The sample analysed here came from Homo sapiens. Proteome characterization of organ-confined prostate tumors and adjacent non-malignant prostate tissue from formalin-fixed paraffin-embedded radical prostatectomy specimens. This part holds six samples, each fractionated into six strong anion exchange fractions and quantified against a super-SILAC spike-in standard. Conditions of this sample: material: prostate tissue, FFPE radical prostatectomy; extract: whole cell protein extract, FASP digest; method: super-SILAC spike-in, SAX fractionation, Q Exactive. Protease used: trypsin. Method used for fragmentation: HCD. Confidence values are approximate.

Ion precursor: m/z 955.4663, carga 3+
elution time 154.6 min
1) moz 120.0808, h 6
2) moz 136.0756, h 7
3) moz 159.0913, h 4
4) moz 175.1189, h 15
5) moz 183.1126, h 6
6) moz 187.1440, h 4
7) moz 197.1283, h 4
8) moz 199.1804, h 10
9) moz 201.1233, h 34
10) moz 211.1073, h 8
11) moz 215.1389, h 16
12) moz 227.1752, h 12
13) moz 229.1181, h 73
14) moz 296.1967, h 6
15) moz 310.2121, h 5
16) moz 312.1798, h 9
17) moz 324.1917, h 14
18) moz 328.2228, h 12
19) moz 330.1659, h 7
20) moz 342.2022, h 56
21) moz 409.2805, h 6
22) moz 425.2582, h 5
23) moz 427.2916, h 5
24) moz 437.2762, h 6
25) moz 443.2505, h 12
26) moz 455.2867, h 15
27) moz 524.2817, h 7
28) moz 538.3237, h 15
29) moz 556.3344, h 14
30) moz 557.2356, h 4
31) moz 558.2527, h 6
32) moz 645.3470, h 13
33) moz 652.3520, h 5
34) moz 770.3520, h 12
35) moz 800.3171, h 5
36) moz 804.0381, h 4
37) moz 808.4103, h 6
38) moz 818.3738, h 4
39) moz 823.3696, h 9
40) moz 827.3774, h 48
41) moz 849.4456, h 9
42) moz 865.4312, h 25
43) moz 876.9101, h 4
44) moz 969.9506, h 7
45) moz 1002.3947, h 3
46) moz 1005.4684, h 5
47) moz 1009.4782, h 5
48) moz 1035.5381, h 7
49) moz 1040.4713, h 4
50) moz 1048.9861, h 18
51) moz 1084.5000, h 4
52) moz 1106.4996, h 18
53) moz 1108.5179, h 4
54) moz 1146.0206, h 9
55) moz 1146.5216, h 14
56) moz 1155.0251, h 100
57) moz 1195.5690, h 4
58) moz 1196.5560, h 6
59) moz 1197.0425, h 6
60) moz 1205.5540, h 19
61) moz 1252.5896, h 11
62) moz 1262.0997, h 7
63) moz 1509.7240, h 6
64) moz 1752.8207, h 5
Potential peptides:
#1 EVIITPN[Deamidated]SAWGGEGSLGC[Carbamidomethyl]GIGYGYLHR | almost certain
Mods: deamidation on N7 and carbamidomethylation on C18
Precursor error: +6.0 ppm
Matched intensity: 78%
Cleavages seen: 19 of 26
Source protein: Golgi reassembly-stacking protein 2 (GORASP2, Q9H8Y8)
Position in protein: 175-201
Species: Homo sapiens
Measured neutral mass: 2863.377 Da
Order not fixed by the main ion series: E1-V2, G11-E13, G14-L16, G19-I20, G23-Y24
Labelled peaks: y(1) at 175.1189; y(2) at 312.1798; y(3) at 425.2582; y(5) at 645.3470; y(6) at 808.4103; y(7) at 865.4312; y(9) at 1035.5381; y(10) at 1195.5690; y(11) at 1252.5896; y(14) at 1509.7240; y(17) at 1752.8207; y(17)^2 at 876.9101; y(18)^2 at 969.9506; y(19)^2 at 1005.4684; y(20)^2 at 1048.9861; y(21)^2 at 1106.4996; y(22)^2 at 1155.0251; y(23)^2 at 1205.5540; y(24)^2 at 1262.0997; b(2) at 229.1181; b(3) at 342.2022; b(4) at 455.2867; b(5) at 556.3344; y(20)-NH3^2 at 1040.4713; y(22)-H2O^2 at 1146.0206; y(22)-NH3^2 at 1146.5216; y(23)-NH3^2 at 1197.0425; b(2)-H2O at 211.1073; b(3)-H2O at 324.1917; b(4)-H2O at 437.2762; b(5)-H2O at 538.3237; a(2) at 201.1233; a(4) at 427.2916; int IT-CO at 187.1440; int IT-H2O at 197.1283; int II-CO at 199.1804; int IT at 215.1389; int II at 227.1752; int IIT-H2O at 310.2121; int IIT at 328.2228; int PN[Deamidated]SAW at 557.2356; imm(Y) at 136.0756; imm(W) at 159.0913